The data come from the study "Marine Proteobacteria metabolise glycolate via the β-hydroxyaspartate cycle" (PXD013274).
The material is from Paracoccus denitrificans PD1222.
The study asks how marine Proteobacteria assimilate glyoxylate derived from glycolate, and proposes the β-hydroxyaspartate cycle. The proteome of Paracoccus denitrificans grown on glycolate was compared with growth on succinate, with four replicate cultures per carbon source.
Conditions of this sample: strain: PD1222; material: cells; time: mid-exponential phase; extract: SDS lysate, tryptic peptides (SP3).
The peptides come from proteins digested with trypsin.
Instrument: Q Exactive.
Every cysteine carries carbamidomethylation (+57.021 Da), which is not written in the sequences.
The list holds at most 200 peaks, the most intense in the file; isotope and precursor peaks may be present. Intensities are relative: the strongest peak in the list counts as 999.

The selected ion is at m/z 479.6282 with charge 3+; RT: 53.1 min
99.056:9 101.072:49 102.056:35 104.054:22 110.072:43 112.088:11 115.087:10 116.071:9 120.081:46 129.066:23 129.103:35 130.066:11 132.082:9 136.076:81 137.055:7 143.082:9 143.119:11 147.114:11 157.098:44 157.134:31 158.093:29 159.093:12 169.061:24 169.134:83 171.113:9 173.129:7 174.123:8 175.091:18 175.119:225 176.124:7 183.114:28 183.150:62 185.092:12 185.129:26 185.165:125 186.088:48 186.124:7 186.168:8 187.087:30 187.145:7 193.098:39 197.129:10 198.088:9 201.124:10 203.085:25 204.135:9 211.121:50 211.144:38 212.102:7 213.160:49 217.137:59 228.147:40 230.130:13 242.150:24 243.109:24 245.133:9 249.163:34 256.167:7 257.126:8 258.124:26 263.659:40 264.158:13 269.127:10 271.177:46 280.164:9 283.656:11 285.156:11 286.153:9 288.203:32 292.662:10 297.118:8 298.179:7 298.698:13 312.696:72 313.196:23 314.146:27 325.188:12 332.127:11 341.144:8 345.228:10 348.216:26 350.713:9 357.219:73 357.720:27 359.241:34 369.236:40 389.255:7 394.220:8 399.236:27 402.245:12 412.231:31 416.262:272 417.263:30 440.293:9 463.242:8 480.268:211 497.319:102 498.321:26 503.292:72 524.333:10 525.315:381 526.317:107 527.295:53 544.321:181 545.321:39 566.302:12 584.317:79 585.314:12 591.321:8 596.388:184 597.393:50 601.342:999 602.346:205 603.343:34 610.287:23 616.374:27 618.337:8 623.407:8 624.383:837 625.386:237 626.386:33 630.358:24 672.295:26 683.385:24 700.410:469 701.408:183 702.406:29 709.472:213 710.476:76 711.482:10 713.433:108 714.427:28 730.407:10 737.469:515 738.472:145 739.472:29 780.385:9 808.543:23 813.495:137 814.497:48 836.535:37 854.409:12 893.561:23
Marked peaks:
m/z 601.342: y6
m/z 624.383: b6
m/z 737.469: b7
m/z 700.410: y7
m/z 525.315: b5
m/z 416.262: y4
m/z 625.386: b6+i
m/z 175.119: y1
m/z 709.472: a7
m/z 602.346: y6+i
m/z 596.388: a6
m/z 701.408: y7+i
m/z 544.321: y5
m/z 738.472: b7+i
m/z 813.495: y8
m/z 185.165: internal IV-CO
m/z 526.317: b5+i
m/z 497.319: a5
m/z 584.317: y6-NH3
m/z 710.476: a7+i
m/z 312.696: b6^2
m/z 527.295: y5-NH3
m/z 597.393: a6+i
m/z 211.121: b2-NH3
m/z 213.160: internal IV
m/z 101.072: imm Q
m/z 186.088: internal GQ
m/z 814.497: y8+i
m/z 271.177: y2-NH3
m/z 157.098: internal VG
m/z 369.236: b7^2
m/z 228.147: b2
m/z 545.321: y5+i
m/z 836.535: b8
m/z 129.103: internal VG-CO
m/z 359.241: y3
m/z 626.386: b6+2i
m/z 288.203: y2
m/z 412.231: b4
m/z 157.134: internal AI-CO
m/z 417.263: y4+i
m/z 158.093: y1-NH3
m/z 702.406: y7+2i
m/z 739.472: b7+2i
m/z 183.114: internal SI-H2O
m/z 314.146: internal GQGA
m/z 399.236: y4-NH3
m/z 185.129: internal AI
m/z 498.321: a5+i
m/z 683.385: y7-NH3
m/z 242.150: internal GAI
m/z 243.109: internal GQG
m/z 893.561: b9
m/z 313.196: b6^2+i
m/z 129.066: internal GA
m/z 808.543: a8
m/z 585.314: y6-NH3+i
m/z 185.092: internal PS
m/z 285.156: internal VGQ
m/z 112.088: imm R-NH3
m/z 201.124: internal SI
m/z 292.662: y6-NH3^2
m/z 711.482: a7+2i
m/z 350.713: y7^2
m/z 280.164: internal PSI-H2O
m/z 257.126: internal QGA
m/z 394.220: b4-H2O
m/z 186.168: internal IV-CO+i
m/z 298.179: internal PSI
m/z 176.124: y1+i
m/z 173.129: internal SI-CO
Top hit: ARPSIVIVGQGAIR
Confidence in the match: very strong, 99%
Molecular formula: C63H113N21O17
Error: +0.3 ppm
Intensity explained: 80%
Backbone bonds with an ion: 11 of 13
Species: Paracoccus denitrificans
Measured neutral mass: 1435.863 Da
Probably co-isolated: LMPLTAGVR/2 at m/z 479.28, with b2 245.133, y4 402.245, y5 503.292, y6 616.374, y7 713.433